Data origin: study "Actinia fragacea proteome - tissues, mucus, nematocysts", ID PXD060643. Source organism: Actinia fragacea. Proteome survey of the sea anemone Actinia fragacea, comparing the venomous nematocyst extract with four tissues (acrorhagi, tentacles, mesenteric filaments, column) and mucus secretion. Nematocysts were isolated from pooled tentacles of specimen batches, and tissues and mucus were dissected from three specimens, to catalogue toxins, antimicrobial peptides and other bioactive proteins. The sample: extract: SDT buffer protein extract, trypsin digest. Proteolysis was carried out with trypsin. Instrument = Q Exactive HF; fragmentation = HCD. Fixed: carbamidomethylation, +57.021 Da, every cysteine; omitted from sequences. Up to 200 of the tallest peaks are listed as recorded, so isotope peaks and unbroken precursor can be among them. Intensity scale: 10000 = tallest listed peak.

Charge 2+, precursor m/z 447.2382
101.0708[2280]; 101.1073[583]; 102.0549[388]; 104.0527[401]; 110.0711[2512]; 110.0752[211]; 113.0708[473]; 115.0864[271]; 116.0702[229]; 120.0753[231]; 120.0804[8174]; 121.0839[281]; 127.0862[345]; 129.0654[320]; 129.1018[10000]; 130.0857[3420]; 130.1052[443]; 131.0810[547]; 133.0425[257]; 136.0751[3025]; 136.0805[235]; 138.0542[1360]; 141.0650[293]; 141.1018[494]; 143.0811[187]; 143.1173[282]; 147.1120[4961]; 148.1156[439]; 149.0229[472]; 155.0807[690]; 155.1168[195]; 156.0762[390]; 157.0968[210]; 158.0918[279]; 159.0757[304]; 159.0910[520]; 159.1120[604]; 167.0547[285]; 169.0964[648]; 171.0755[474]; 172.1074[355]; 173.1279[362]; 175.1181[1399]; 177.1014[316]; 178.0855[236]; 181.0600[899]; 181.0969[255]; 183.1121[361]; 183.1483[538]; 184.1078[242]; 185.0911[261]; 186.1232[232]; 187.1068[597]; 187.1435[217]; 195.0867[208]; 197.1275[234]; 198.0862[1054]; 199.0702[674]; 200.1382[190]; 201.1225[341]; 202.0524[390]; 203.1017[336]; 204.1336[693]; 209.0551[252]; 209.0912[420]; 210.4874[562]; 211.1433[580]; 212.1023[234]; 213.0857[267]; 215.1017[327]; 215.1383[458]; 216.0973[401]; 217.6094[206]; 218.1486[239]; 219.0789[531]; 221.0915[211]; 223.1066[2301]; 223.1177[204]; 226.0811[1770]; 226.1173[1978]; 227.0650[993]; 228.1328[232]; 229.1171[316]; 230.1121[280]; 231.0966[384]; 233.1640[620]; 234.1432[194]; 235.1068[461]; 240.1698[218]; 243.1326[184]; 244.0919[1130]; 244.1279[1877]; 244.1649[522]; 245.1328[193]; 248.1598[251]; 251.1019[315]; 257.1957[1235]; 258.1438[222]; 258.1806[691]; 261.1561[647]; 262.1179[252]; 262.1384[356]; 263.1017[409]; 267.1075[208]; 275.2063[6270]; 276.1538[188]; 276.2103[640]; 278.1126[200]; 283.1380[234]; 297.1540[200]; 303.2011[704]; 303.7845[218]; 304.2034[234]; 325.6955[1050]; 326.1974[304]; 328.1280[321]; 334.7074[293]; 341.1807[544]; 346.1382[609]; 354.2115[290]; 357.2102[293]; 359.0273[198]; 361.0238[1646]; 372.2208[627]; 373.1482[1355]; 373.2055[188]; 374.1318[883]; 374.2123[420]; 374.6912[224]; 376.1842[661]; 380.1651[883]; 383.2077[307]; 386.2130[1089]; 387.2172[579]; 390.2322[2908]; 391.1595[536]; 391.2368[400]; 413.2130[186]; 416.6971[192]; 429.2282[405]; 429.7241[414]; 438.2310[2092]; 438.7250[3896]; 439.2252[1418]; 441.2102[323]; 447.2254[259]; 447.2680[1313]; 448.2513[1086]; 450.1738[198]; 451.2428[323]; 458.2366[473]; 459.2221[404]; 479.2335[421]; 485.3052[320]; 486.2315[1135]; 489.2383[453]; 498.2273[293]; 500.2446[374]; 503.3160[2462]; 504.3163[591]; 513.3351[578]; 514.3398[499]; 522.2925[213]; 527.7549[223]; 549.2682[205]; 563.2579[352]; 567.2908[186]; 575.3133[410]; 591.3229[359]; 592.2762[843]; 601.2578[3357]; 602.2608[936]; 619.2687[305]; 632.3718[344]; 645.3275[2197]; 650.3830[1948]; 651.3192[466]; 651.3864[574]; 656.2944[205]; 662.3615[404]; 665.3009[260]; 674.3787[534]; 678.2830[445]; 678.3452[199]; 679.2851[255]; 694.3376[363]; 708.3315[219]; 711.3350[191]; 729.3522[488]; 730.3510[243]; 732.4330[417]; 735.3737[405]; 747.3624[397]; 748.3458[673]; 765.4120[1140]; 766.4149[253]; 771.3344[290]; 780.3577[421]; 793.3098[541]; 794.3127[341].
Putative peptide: QDFLDKK - 0.99
Formula: C40H64N10O13
Explained intensity: 54%
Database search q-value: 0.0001
Precursor neutral mass: 892.462 Da
Order not fixed by the main ion series: none
Fragment ions: 101.0708 a(1) | 101.1073 K immonium | 120.0804 F immonium | 121.0839 F immonium 13C | 129.1018 y(1)-H2O | 130.0857 y(1)-NH3 | 130.1052 y(1)-H2O 13C | 147.1120 y(1) | 148.1156 y(1) 13C | 201.1225 int. LD-CO | 216.0973 a(2) | 226.0811 b(2)-H2O | 227.0650 b(2)-NH3 | 229.1171 int. LD | 233.1640 int. FL-CO | 235.1068 int. DF-CO | 244.0919 b(2) | 244.1279 int. DK | 245.1328 int. DK 13C | 257.1957 y(2)-H2O | 258.1806 y(2)-NH3 | 261.1561 int. FL | 263.1017 int. DF | 275.2063 y(2) | 276.2103 y(2) 13C | 325.6955 y(5)^2+ | 326.1974 y(5)^2+ 13C | 357.2102 int. LDK | 372.2208 y(3)-H2O | 373.1482 b(3)-H2O | 373.2055 y(3)-NH3 | 374.1318 b(3)-NH3 | 374.6912 y(6)-NH3^2+ | 376.1842 int. DFL | 383.2077 y(6)^2+ | 390.2322 y(3) | 391.1595 b(3) | 391.2368 y(3) 13C | 438.2310 parent-H2O^2+ | 438.7250 parent-NH3^2+ | 439.2252 parent-NH3^2+ 13C | 485.3052 y(4)-H2O | 486.2315 b(4)-H2O | 503.3160 y(4) | 504.3163 y(4) 13C | 601.2578 b(5)-H2O | 602.2608 b(5)-H2O 13C | 619.2687 b(5) | 632.3718 y(5)-H2O | 650.3830 y(5) | 651.3864 y(5) 13C | 729.3522 b(6)-H2O | 730.3510 b(6)-H2O 13C | 747.3624 b(6) | 765.4120 y(6) | 766.4149 y(6) 13C